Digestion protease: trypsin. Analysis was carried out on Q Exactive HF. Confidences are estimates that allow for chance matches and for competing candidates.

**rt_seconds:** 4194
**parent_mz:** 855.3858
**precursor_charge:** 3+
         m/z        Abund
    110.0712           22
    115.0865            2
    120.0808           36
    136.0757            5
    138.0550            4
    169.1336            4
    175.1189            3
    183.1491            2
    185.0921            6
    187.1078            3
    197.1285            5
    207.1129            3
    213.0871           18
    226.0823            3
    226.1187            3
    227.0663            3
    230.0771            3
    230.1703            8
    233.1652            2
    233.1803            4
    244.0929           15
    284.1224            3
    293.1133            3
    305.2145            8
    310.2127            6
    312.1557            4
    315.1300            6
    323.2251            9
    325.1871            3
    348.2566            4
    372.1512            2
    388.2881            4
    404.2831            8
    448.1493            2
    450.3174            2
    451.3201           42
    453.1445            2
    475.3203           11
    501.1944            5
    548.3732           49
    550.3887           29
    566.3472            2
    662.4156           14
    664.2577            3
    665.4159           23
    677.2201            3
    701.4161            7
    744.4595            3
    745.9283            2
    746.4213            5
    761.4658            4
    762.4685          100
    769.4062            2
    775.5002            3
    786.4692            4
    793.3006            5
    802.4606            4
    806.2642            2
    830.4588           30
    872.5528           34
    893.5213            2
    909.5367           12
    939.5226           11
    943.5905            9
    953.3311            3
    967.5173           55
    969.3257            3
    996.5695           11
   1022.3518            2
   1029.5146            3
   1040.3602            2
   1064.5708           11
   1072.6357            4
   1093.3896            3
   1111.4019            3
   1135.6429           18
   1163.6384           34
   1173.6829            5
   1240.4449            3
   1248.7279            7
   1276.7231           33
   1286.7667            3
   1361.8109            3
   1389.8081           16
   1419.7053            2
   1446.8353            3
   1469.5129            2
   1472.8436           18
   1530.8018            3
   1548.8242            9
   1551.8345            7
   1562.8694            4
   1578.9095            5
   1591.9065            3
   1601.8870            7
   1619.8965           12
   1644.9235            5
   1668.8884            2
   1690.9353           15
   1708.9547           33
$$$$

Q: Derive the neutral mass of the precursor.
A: 2563.136 Da, calculated as (m/z − 1.00728) × 3.

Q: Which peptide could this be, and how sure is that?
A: DQAGEYEC[Carbamidomethyl]SAENDVSFPDVK[TMTpro] (99%)

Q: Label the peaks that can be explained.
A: [(120.08, "imm(F)"), (136.08, "imm(Y)"), (226.08, "b2-H2O"), (227.07, "b2-NH3"), (244.09, "b2"), (305.21, "cleaved tag"), (312.16, "int(PDV)"), (315.13, "b3"), (372.15, "b4"), (448.15, "int(EC[Carbamidomethyl]SA)"), (451.32, "y1"), (453.14, "int(YEC[Carbamidomethyl])"), (501.19, "b5"), (550.39, "y2"), (664.26, "b6"), (665.42, "y3"), (744.46, "y4-H2O"), (762.47, "y4"), (793.30, "b7"), (909.54, "y5"), (953.33, "b8"), (996.57, "y6"), (1022.35, "b9-H2O"), (1040.36, "b9"), (1093.39, "b10-H2O"), (1111.40, "b10"), (1240.44, "b11"), (1469.51, "b13")]

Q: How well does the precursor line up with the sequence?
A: The computed m/z is 855.3854; the error is therefore +0.4 ppm.